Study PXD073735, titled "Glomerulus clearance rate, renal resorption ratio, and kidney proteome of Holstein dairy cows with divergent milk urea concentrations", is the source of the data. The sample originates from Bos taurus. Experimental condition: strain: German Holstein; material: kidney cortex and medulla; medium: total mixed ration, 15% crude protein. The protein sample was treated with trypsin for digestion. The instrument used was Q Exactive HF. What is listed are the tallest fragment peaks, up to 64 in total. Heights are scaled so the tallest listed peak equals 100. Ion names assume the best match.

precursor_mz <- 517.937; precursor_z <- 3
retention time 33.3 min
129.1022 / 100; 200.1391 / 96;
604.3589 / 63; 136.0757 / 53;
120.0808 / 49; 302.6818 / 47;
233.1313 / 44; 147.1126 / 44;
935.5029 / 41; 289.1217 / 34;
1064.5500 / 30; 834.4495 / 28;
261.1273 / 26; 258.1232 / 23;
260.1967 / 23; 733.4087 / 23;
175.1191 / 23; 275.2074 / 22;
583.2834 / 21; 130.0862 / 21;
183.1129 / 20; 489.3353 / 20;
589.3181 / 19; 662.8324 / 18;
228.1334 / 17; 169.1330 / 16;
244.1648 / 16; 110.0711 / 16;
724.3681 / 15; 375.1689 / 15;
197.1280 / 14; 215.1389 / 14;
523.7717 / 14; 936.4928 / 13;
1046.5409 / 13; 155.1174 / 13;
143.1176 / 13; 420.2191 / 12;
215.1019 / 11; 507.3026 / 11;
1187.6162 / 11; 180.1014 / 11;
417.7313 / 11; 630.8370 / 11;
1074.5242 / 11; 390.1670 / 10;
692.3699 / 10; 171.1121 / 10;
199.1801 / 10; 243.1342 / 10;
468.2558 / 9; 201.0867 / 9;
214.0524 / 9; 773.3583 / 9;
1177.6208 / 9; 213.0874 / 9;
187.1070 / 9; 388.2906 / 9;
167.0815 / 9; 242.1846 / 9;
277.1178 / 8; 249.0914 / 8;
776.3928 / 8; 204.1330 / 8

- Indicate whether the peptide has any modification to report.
  Yes. To be listed: oxidation on M3.

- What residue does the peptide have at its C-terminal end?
  Lysine [K].

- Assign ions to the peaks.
  * 147.11 = y1+
* 275.21 = y2+
* 388.29 = y3+
* 489.34 = y4+
* 604.36 = y5+
* 733.41 = y6+
* 834.45 = y7+
* 417.73 = y7++
* 935.50 = y8+
* 468.26 = y8++
* 1064.55 = y9+
* 1177.62 = y10+
* 589.32 = y10++
* 662.83 = y11++
* 228.13 = b2+
* 375.17 = b3+
* 129.10 = y1-H2O+
* 130.09 = y1-NH3+
* 1046.54 = y9-H2O+
* 523.77 = y9-H2O++
* 630.84 = y11-CH4SO++
* 200.14 = a2+
* 197.13 = internal TI-H2O
* 215.14 = internal TI
* 233.13 = internal LM[Oxidation]-CO
* 242.18 = internal IK
* 243.13 = internal IE
* 261.13 = internal LM[Oxidation]
* 390.17 = internal M[Oxidation]IE

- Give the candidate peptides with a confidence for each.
  NLM[Oxidation]IETTEDTIKK [99%]